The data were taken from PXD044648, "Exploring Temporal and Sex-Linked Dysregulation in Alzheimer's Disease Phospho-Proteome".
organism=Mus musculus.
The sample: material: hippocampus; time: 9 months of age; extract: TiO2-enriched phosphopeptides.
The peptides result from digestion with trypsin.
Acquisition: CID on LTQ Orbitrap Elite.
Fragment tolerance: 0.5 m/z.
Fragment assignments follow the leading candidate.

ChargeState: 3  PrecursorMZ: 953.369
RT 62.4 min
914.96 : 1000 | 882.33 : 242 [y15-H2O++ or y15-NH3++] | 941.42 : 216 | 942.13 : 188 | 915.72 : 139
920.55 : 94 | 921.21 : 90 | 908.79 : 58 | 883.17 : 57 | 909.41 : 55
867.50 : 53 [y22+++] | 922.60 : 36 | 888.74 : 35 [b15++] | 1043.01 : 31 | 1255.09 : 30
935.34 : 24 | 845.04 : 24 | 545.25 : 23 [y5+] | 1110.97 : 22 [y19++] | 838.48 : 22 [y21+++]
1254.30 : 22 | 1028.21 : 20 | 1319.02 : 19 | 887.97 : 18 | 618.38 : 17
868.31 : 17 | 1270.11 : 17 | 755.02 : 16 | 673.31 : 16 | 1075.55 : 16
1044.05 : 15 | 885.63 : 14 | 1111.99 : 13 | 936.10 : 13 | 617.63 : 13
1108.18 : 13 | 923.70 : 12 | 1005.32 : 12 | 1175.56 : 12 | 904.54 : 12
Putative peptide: EESYES(+79.97)SGEHESLTMES(+79.97)LKPDEGK 0.15; EESYESSGEHES(+79.97)LTMES(+79.97)LKPDEGK 0.15; EESYESS(+79.97)GEHESLTMES(+79.97)LKPDEGK 0.10; EESYES(+79.97)SGEHES(+79.97)LTMESLKPDEGK 0.10; anything else 0.50